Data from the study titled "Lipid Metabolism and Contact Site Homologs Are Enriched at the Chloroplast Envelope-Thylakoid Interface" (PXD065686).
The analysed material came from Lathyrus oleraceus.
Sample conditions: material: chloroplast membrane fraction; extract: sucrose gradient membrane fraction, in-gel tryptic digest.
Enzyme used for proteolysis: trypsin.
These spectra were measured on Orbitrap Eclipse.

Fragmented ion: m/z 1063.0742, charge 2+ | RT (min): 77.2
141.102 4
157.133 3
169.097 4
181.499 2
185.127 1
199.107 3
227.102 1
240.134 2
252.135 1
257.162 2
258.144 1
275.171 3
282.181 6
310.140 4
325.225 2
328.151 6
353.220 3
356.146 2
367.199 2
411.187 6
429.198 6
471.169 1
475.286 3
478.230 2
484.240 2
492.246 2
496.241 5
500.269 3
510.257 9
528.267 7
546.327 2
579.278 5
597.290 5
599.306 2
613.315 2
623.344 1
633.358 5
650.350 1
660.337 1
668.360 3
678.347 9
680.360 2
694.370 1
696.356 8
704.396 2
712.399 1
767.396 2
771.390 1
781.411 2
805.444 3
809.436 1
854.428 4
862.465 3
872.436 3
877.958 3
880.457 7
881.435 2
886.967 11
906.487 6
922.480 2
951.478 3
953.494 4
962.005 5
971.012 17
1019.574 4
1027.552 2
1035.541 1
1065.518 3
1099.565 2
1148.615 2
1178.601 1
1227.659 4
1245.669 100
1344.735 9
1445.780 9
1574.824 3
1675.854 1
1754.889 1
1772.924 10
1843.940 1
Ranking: none found
Precursor neutral mass: 2124.134 Da